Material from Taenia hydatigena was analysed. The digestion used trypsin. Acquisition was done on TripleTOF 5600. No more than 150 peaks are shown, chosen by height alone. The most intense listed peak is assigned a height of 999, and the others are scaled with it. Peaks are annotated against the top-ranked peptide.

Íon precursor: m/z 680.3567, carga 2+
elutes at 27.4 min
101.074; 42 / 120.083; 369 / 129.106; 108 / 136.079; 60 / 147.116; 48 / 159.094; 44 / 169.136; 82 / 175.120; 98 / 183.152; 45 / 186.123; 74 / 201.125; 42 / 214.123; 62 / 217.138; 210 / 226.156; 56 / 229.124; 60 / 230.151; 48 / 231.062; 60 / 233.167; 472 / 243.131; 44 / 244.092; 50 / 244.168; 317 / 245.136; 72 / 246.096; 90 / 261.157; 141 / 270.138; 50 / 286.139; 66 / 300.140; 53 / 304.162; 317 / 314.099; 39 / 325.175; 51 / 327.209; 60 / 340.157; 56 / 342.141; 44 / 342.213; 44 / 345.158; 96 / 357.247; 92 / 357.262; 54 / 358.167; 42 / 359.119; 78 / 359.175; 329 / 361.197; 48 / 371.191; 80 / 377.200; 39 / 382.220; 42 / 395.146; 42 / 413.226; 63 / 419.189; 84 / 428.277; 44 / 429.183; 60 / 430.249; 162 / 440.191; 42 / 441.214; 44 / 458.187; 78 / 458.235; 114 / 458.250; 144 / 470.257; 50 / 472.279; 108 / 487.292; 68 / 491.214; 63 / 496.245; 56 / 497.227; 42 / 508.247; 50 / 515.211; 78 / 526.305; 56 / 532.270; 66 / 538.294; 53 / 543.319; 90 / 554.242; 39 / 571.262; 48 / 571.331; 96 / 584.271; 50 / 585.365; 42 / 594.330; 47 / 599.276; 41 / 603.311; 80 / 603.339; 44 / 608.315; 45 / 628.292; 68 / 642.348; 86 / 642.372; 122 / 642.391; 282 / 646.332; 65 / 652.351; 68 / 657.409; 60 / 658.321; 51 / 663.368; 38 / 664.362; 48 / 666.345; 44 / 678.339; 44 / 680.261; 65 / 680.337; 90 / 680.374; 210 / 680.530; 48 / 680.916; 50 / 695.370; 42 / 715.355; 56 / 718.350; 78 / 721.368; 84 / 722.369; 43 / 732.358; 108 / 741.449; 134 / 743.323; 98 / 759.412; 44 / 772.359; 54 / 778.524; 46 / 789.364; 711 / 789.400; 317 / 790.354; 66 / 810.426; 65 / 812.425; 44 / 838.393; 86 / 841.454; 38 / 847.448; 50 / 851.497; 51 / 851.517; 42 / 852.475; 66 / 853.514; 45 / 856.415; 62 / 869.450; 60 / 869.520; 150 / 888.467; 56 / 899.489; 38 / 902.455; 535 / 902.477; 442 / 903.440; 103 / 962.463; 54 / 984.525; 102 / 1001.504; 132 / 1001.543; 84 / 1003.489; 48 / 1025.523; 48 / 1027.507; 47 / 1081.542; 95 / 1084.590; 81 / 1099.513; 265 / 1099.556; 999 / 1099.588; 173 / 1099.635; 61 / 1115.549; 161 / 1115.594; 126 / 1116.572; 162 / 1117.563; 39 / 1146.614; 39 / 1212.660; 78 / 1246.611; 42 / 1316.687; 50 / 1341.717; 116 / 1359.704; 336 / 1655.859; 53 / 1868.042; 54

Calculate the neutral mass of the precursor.
1358.699 Da. Working: subtract the proton mass 1.00728 from the m/z, then multiply by 2.

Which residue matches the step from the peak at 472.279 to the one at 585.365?
The two peaks differ by 113.086; this matches leucine or isoleucine (L/I), residue mass 113.084.

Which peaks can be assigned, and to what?
120.08 is F immonium, 147.12 is y1, 226.16 is y2-H2O, 233.17 is a2, 244.17 is y2, 261.16 is b2, 286.14 is internal GID, 357.25 is y3, 359.12 is internal DDQ, 472.28 is y4, 491.21 is b4, 585.37 is y5, 642.39 is y6, 718.35 is b6, 741.45 is y7, 851.50 is y8-H2O, 852.48 is y8-NH3, 869.52 is y8, 888.47 is b8, 984.53 is y9, 1003.49 is b9, 1081.54 is y10-H2O, 1099.51 is b10-NH3, 1099.56 is y10, 1116.57 is b10, 1212.66 is y11

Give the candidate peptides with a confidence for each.
FLDDQVGIDLPK (confidence 99%)

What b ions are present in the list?
b2, b4, b6, b8, b9 and b10.

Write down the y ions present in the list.
y1, y2, y3, y4, y5, y6, y7, y8, y9, y10 and y11.

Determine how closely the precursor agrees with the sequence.
The error is -6.9 ppm, given a calculated m/z of 680.3614.